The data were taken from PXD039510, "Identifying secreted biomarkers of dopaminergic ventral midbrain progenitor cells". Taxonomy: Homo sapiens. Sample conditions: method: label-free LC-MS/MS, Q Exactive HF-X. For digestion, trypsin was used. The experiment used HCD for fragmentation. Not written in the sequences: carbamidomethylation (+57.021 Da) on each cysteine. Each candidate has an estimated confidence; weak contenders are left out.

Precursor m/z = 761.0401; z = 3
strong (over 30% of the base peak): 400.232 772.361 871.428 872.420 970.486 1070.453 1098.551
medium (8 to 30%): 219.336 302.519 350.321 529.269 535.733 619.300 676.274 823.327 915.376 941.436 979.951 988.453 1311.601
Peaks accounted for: 400.232 (y3) | 529.269 (y4) | 535.733 (b9++) | 772.361 (y6) | 871.428 (y7) | 941.436 (b8) | 970.486 (y8) | 1070.453 (b9) | 1098.551 (y9) | 1311.601 (b11)
Candidates, best first:
  (pyro)-QVEKEETNEIQVVNEEPQR [strong, 90%]
Monoisotopic mass: 2280.0870 Da | Precursor mass error: +5.0 ppm | Share of listed intensity explained: 73% | Cleavages seen: 8 of 18 | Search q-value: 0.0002 | From protein: Golgi membrane protein 1 (GOLM1, Q8NBJ4) | Protein positions: 249-267 | Organism: Homo sapiens | Observed mass: 2280.098 Da | Stretches of unproven order: Q1-N8, N14-E15, P17-R19